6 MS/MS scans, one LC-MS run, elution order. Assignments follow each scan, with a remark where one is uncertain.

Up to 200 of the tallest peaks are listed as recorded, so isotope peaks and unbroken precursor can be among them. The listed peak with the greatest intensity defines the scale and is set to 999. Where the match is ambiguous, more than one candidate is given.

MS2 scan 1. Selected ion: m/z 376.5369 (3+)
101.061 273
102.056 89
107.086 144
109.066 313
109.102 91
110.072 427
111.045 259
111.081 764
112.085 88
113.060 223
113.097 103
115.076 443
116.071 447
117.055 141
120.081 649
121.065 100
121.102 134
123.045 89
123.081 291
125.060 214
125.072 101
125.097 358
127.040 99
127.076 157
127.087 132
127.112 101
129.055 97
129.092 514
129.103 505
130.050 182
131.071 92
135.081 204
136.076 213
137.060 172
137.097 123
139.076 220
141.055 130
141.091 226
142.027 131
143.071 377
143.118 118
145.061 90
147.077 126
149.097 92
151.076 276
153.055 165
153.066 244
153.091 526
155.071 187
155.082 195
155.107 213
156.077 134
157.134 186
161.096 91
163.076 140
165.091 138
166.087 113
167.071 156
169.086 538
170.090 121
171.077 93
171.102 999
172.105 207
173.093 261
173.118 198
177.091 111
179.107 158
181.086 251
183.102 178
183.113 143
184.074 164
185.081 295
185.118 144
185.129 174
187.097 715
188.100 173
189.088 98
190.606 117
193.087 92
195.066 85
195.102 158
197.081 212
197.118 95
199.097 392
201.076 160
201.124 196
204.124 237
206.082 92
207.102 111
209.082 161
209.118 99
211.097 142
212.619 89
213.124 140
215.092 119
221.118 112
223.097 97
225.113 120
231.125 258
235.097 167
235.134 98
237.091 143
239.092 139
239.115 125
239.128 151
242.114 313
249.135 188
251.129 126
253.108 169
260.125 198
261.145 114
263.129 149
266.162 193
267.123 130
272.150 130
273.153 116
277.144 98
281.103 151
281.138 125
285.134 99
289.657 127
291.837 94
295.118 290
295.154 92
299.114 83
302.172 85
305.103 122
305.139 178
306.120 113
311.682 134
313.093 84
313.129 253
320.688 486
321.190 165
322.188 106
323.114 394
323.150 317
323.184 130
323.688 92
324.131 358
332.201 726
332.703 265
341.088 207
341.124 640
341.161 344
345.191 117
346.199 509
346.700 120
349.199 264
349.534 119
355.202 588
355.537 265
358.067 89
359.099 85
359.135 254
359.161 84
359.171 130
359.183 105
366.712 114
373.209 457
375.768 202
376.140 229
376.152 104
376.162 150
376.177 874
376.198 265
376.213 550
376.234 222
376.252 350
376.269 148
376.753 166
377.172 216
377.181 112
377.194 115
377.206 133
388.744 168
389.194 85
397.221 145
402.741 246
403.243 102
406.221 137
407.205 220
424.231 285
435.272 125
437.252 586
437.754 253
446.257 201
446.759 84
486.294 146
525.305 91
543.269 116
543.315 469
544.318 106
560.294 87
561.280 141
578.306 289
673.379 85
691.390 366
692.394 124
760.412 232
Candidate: KHTGPGILSM[Oxidation]A 0.75 or KHTGPGLLSM[Oxidation]A 0.15
Assignments (best match):
immonium H: 110.072
b2-NH3++: 125.072
y2-CH4SO: 173.093
b4++: 212.619
y2: 237.091
b2-NH3: 249.135
y3-CH4SO: 260.125
b5++: 261.145
b2: 266.162
b6++: 289.657
b7++: 346.199
b7++ isotope: 346.700
b3-H2O: 349.199
parent-CH4SO+++: 355.202
parent-CH4SO+++ isotope: 355.537
y4-CH4SO: 373.209
b8++: 402.741
b8++ isotope: 403.243
b4-H2O: 406.221
b4-NH3: 407.205
b4: 424.231
b9-H2O++: 437.252
b9-H2O++ isotope: 437.754
b9++: 446.257
b9++ isotope: 446.759
y5-CH4SO: 486.294
y6-CH4SO: 543.315
y6-CH4SO isotope: 544.318
b6-H2O: 560.294
b6-NH3: 561.280
b6: 578.306
b7-H2O: 673.379
b7: 691.390
b7 isotope: 692.394

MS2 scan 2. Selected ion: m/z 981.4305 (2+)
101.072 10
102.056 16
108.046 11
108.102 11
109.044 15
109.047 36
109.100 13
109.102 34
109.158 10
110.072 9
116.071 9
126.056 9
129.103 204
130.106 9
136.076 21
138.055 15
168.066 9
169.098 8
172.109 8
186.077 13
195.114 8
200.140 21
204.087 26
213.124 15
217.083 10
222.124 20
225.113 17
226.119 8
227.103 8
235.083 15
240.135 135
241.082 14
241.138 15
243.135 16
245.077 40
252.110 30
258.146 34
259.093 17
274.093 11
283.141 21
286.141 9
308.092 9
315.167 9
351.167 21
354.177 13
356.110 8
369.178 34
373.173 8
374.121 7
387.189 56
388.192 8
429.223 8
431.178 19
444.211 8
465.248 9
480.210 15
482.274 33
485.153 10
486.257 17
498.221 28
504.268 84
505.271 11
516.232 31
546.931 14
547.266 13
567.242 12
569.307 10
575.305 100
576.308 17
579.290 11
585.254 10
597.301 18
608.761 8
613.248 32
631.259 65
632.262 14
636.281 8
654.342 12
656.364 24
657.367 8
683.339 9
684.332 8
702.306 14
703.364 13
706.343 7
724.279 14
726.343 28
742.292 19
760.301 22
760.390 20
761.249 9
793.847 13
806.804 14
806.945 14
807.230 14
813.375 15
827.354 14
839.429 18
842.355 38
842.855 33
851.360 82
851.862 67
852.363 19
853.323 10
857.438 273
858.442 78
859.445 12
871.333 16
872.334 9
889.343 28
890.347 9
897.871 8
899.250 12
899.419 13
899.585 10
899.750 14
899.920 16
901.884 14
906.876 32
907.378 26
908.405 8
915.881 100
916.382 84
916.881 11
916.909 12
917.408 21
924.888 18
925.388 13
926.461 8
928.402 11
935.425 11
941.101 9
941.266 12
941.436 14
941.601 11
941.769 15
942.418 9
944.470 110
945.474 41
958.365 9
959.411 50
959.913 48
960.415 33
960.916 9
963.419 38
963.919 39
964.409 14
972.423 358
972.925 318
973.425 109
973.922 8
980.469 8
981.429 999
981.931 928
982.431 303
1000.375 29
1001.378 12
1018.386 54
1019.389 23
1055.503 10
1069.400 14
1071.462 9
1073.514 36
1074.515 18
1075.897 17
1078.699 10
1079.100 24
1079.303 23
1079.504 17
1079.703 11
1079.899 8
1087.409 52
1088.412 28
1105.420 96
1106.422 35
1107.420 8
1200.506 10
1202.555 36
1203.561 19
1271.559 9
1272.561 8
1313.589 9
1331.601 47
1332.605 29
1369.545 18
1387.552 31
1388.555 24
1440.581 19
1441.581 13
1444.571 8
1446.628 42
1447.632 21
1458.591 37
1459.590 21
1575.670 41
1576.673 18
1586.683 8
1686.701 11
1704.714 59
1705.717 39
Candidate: EKEEDEEESPGQAKDEL 0.99
Intensity explained: 79%
Cleavages seen: 16 of 16
Protein match: Calreticulin (Calr, P14211)
Assignments:
immonium Q: 101.072
a1: 102.056
AK internal: 200.140
ES internal: 217.083
b2-H2O: 240.135
EE-H2O internal: 241.082
b2-H2O isotope: 241.138
y2-H2O: 243.135
ED internal: 245.077
b2: 258.146
EE internal: 259.093
PGQ internal: 283.141
AKD internal: 315.167
PGQA internal: 354.177
EED-H2O internal: 356.110
b3-H2O: 369.178
KDE internal: 373.173
EED internal: 374.121
b3: 387.189
b3 isotope: 388.192
y8++: 429.223
AKDE internal: 444.211
PGQAK internal: 482.274
y4-H2O: 486.257
b4-H2O: 498.221
y4: 504.268
y4 isotope: 505.271
b4: 516.232
y5: 575.305
y5 isotope: 576.308
PGQAKD internal: 597.301
b5-H2O: 613.248
b5: 631.259
b5 isotope: 632.262
y6: 703.364
b6-H2O: 742.292
b6: 760.301
y7: 760.390
b14++: 793.847
y8-H2O: 839.429
b15-H2O++: 842.355
b15-H2O++ isotope: 842.855
b15++: 851.360
b15++ isotope: 851.862
b15++ 2nd isotope: 852.363
y8: 857.438
y8 isotope: 858.442
y8 2nd isotope: 859.445
b7-H2O: 871.333
b7-H2O isotope: 872.334
b7: 889.343
b7 isotope: 890.347
b16-H2O++: 906.876
b16-H2O++ isotope: 907.378
b16++: 915.881
b16++ isotope: 916.382
b16++ 2nd isotope: 916.881
y16++: 916.909
y16++ isotope: 917.408
y9-H2O: 926.461
y9: 944.470
y9 isotope: 945.474
parent-H2O++: 972.423
parent-H2O++ isotope: 972.925
parent-H2O++ 2nd isotope: 973.425
parent-H2O++ 3rd isotope: 973.922
parent++: 981.429
parent++ isotope: 981.931
parent++ 2nd isotope: 982.431
b8-H2O: 1000.375
b8-H2O isotope: 1001.378
b8: 1018.386
b8 isotope: 1019.389
y10-H2O: 1055.503
y10: 1073.514
y10 isotope: 1074.515
b9-H2O: 1087.409
b9-H2O isotope: 1088.412
b9: 1105.420
b9 isotope: 1106.422
b9 2nd isotope: 1107.420
y11: 1202.555
y11 isotope: 1203.561
y12-H2O: 1313.589
y12: 1331.601
y12 isotope: 1332.605
b12-H2O: 1369.545
b12: 1387.552
b12 isotope: 1388.555
b13-H2O: 1440.581
b13-H2O isotope: 1441.581
y13: 1446.628
y13 isotope: 1447.632
b13: 1458.591
b13 isotope: 1459.590
y14: 1575.670
y14 isotope: 1576.673
b14: 1586.683
y15-H2O: 1686.701
y15: 1704.714
y15 isotope: 1705.717

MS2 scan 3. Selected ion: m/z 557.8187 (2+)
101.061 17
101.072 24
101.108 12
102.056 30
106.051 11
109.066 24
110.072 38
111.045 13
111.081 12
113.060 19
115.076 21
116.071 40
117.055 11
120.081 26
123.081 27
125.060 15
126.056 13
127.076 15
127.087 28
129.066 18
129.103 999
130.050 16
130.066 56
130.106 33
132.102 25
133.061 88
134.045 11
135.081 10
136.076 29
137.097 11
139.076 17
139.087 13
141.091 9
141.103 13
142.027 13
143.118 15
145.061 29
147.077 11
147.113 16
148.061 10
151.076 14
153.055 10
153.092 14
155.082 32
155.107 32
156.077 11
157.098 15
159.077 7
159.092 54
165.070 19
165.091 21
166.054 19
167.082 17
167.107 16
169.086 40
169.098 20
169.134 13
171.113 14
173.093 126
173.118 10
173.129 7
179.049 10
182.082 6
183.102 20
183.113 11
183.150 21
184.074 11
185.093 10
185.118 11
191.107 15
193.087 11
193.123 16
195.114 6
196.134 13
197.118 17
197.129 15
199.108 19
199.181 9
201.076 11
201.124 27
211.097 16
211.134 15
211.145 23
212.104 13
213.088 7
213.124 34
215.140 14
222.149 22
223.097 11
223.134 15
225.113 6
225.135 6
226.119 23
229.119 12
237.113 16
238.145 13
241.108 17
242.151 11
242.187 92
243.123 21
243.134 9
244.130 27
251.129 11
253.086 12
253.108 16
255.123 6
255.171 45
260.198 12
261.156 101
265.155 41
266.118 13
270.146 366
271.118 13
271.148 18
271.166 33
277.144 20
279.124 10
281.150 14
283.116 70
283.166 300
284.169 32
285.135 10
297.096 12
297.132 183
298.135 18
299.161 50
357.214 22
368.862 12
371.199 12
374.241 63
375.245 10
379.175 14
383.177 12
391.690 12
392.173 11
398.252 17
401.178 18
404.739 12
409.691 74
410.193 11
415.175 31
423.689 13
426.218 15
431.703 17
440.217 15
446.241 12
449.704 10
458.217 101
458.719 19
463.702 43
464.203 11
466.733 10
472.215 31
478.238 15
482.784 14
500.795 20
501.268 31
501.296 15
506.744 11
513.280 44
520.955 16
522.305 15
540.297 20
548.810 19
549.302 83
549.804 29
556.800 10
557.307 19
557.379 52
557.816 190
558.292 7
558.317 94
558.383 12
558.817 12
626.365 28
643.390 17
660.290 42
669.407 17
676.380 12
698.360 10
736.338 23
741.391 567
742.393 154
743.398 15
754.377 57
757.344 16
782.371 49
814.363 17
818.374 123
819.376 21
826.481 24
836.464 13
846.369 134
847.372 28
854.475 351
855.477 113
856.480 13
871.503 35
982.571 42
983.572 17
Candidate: GAIRDIDLKN 0.99
Intensity explained: 29%
Cleavages seen: 8 of 9
Protein match: Serine/arginine-rich splicing factor 1 (Srsf1, Q6PDM2)
Assignments:
a2: 101.072
immonium K: 101.108
b2: 129.066
y1: 133.061
b3: 242.151
y2-NH3: 244.130
y2: 261.156
y3-NH3: 357.214
b7++: 371.199
y3: 374.241
y3 isotope: 375.245
b4: 398.252
b9-H2O++: 482.784
b5: 513.280
parent-H2O++: 548.810
parent-NH3++: 549.302
parent-NH3++ isotope: 549.804
parent++: 557.816
parent++ isotope: 558.317
parent++ 2nd isotope: 558.817
b6: 626.365
b7: 741.391
b7 isotope: 742.393
b7 2nd isotope: 743.398
a8: 826.481
b8-H2O: 836.464
b8: 854.475
b8 isotope: 855.477
b8 2nd isotope: 856.480
b9: 982.571
b9 isotope: 983.572

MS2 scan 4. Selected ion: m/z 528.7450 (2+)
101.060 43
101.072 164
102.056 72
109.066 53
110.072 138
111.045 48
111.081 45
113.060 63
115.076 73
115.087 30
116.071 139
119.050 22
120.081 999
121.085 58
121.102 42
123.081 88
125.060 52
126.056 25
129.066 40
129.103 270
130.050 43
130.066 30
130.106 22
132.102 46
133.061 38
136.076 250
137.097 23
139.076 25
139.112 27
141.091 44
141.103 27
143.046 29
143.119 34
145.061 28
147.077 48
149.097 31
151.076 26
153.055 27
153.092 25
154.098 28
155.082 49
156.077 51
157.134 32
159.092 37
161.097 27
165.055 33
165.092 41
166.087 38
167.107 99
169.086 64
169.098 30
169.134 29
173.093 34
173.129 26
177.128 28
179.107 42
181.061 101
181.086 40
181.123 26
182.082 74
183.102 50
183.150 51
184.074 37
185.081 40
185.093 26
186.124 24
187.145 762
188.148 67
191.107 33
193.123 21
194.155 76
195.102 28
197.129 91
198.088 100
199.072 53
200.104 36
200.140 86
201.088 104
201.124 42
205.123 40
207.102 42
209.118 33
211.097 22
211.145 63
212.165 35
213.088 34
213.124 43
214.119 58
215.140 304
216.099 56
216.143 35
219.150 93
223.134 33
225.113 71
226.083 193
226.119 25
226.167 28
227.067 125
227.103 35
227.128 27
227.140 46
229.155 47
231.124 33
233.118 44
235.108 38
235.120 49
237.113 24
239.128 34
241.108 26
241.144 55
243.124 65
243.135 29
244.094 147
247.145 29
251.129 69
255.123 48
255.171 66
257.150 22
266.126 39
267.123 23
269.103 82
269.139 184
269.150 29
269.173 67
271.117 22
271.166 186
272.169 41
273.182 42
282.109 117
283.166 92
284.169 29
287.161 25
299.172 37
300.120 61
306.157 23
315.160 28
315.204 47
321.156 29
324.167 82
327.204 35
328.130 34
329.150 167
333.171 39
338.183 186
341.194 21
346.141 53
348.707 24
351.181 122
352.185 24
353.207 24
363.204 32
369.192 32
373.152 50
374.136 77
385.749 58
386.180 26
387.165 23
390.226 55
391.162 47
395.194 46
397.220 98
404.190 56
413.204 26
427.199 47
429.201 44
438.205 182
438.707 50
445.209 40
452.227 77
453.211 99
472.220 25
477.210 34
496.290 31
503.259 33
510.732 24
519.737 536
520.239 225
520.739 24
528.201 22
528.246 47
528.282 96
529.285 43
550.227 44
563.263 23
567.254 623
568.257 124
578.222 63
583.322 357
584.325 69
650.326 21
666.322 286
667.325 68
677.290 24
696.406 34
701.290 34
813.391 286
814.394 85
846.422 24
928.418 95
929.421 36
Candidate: QDFVNDRY 0.99
Intensity explained: 37%
Cleavages seen: 7 of 7
Protein match: Brevican core protein (Bcan, Q61361)
Assignments:
a1: 101.072
immonium F: 120.081
immonium F isotope: 121.085
immonium Y: 136.076
y1: 182.082
VN-CO internal: 186.124
VN internal: 214.119
a2: 216.099
FV-CO internal: 219.150
b2-H2O: 226.083
b2-NH3: 227.067
b2: 244.094
FV internal: 247.145
y2-NH3: 321.156
y2: 338.183
b3-H2O: 373.152
b3-NH3: 374.136
NDR internal: 386.180
b3: 391.162
b7-H2O++: 429.201
b7++: 438.205
b7++ isotope: 438.707
y3: 453.211
b4-H2O: 472.220
parent-H2O++: 519.737
parent-H2O++ isotope: 520.239
parent-H2O++ 2nd isotope: 520.739
y4-NH3: 550.227
y4: 567.254
y4 isotope: 568.257
y5: 666.322
y5 isotope: 667.325
b6-H2O: 701.290
y6: 813.391
y6 isotope: 814.394
y7: 928.418
y7 isotope: 929.421

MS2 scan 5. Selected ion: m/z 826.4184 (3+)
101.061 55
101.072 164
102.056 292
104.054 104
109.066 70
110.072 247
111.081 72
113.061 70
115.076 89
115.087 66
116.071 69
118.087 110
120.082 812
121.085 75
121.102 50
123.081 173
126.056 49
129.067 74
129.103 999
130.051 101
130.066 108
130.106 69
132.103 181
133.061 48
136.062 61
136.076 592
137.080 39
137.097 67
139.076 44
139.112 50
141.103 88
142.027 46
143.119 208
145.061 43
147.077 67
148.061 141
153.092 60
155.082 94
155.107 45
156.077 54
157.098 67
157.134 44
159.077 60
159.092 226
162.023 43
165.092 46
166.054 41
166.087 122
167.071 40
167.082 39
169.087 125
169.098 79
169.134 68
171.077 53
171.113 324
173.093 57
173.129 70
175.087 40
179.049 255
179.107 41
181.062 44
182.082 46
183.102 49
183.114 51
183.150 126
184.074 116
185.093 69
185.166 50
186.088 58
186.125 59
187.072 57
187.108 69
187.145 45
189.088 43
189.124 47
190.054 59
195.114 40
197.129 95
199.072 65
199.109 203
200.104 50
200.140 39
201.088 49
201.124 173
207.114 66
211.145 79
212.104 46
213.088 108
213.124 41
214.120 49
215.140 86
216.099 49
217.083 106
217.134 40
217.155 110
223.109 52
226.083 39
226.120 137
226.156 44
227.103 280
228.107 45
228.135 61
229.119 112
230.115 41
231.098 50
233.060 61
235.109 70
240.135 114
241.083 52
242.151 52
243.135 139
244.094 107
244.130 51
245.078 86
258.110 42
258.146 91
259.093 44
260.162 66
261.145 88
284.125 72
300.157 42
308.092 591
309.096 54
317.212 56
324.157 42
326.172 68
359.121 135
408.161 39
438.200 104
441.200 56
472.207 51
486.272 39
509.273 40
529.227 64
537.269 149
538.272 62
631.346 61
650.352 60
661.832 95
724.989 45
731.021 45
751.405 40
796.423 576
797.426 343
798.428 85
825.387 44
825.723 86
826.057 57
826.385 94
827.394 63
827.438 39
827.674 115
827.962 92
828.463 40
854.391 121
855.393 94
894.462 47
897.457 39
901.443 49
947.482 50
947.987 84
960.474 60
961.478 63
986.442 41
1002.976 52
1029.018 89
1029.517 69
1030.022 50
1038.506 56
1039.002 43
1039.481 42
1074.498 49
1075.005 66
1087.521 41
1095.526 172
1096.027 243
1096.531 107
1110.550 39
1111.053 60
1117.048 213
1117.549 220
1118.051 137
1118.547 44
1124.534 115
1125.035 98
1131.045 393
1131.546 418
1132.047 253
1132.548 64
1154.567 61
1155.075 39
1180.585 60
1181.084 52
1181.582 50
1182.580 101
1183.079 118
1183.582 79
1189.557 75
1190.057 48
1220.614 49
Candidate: IGSYYTVFDRDNNRVGFANAVV 0.90
Intensity explained: 25%
Cleavages seen: 9 of 21
Protein match: Cathepsin D (Ctsd, P18242)
Assignments:
y1: 118.087
immonium F: 120.082
immonium F isotope: 121.085
immonium Y: 136.076
immonium Y isotope: 137.080
a2: 143.119
b2: 171.113
y2: 217.155
b3-H2O: 240.135
b3: 258.146
y17++: 947.482
y17++ isotope: 947.987
y18++: 1029.018
y18++ isotope: 1029.517
y18++ 2nd isotope: 1030.022
b18++: 1038.506
b18++ isotope: 1039.002
b19++: 1095.526
b19++ isotope: 1096.027
b19++ 2nd isotope: 1096.531
y19++: 1110.550
y19++ isotope: 1111.053
b20++: 1131.045
b20++ isotope: 1131.546
b20++ 2nd isotope: 1132.047
b20++ 3rd isotope: 1132.548
b21++: 1180.585
b21++ isotope: 1181.084
b21++ 2nd isotope: 1181.582
y21++: 1182.580
y21++ isotope: 1183.079
y21++ 2nd isotope: 1183.582

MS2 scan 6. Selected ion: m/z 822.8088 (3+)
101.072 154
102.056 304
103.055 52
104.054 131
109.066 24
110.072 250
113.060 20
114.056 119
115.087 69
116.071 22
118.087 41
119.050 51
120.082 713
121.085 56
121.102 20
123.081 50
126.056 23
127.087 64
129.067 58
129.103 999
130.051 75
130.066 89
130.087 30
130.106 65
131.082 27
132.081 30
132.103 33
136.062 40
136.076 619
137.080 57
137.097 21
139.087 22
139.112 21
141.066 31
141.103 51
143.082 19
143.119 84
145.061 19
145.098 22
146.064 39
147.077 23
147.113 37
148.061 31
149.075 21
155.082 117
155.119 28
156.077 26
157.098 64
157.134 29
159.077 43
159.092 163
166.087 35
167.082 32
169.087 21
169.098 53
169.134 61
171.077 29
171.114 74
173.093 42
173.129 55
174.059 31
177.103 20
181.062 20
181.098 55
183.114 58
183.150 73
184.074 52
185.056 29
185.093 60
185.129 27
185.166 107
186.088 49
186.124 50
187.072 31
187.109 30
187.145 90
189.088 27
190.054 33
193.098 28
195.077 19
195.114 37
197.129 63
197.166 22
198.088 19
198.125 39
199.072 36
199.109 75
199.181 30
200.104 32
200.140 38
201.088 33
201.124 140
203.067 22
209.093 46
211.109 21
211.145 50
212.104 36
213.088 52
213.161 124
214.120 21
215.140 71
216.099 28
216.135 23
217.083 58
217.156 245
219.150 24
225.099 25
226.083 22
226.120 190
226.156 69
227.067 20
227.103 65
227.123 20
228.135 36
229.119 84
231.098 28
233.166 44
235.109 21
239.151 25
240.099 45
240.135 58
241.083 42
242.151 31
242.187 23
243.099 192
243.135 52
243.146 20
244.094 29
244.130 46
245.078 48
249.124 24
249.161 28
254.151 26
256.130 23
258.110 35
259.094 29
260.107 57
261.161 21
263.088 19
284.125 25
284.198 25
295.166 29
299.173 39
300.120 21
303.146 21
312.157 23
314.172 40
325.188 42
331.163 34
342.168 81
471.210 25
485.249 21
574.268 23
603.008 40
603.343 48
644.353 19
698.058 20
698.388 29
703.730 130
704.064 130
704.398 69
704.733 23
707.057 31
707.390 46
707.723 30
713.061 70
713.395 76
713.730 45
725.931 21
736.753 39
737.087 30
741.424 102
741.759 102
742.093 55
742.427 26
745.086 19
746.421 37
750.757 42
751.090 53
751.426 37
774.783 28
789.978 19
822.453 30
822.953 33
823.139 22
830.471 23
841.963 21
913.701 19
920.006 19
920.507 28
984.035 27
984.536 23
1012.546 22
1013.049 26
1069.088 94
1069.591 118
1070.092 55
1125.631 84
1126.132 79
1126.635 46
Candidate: [Acetyl]-AEVEETLKRLQSQKGVQGIIVV 0.90
Intensity explained: 15%
Cleavages seen: 11 of 21
Protein match: Dynein light chain roadblock-type 1 (Dynlrb1, P62627)
Assignments:
immonium Q: 101.072
immonium E: 102.056
b1: 114.056
y1: 118.087
y2: 217.156
b2: 243.099
a3: 314.172
b3: 342.168
b4: 471.210
b14++: 841.963
b16++: 920.006
b16++ isotope: 920.507
b17++: 984.035
b17++ isotope: 984.536
b18++: 1012.546
b18++ isotope: 1013.049
b19++: 1069.088
b19++ isotope: 1069.591
b19++ 2nd isotope: 1070.092
b20++: 1125.631
b20++ isotope: 1126.132
b20++ 2nd isotope: 1126.635

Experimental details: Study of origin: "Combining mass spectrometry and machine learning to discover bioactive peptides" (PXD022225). Derived from Mus musculus. Recorded for this sample: material: brain; strain: C57BL/KS; genotype: Lepr db/+; health: lean control; time: age 15 weeks. Enzyme field: none; sample not digested. Tandem mass spectra were obtained by HCD.